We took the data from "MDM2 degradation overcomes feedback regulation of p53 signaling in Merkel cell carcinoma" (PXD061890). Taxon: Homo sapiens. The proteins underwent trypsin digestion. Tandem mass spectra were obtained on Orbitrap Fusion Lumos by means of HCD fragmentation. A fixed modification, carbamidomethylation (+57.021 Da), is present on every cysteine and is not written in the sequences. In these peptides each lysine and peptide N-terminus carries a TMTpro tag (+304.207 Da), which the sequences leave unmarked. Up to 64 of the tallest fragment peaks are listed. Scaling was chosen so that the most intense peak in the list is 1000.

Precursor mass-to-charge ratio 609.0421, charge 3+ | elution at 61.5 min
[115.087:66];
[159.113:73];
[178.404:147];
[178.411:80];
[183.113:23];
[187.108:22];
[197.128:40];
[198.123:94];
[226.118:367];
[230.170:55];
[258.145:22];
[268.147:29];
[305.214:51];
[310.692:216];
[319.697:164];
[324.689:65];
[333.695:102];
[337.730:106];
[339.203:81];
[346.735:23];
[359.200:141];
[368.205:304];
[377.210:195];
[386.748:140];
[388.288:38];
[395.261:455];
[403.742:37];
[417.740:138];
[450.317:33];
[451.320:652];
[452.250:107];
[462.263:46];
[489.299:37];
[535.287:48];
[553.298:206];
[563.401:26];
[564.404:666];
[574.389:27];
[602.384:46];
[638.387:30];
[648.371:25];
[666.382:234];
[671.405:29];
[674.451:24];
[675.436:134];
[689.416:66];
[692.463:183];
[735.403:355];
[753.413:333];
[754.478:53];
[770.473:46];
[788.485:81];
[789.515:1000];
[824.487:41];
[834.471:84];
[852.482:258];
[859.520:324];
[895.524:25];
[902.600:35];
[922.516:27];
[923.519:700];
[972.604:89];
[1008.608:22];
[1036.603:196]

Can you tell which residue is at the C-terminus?
Lysine [K].

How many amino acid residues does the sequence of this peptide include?
11 amino acid residues.

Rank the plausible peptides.
M[+15.9949]TISVALPQLK, 99%

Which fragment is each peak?
159.113 (int SV-28); 187.108 (int SV); 198.123 (int PQ-28); 226.118 (int PQ); 258.145 (int SVA); 305.214 (intact tag); 339.203 (int LPQ); 346.735 (y(3)^2+); 386.748 (y(4)-17^2+); 395.261 (y(4)^2+); 451.320 (y(1)); 452.250 (b(1)); 489.299 (b(2)-64); 535.287 (b(2)-18); 553.298 (b(2)); 564.404 (y(2)); 602.384 (b(3)-64); 638.387 (a(3)); 648.371 (b(3)-18); 666.382 (b(3)); 674.451 (y(3)-18); 675.436 (y(3)-17); 689.416 (b(4)-64); 692.463 (y(3)); 735.403 (b(4)-18); 753.413 (b(4)); 788.485 (b(5)-64); 789.515 (y(4)); 824.487 (a(5)); 834.471 (b(5)-18); 852.482 (b(5)); 859.520 (b(6)-64); 895.524 (a(6)); 902.600 (y(5)); 923.519 (b(6)); 972.604 (b(7)-64); 1008.608 (a(7)); 1036.603 (b(7))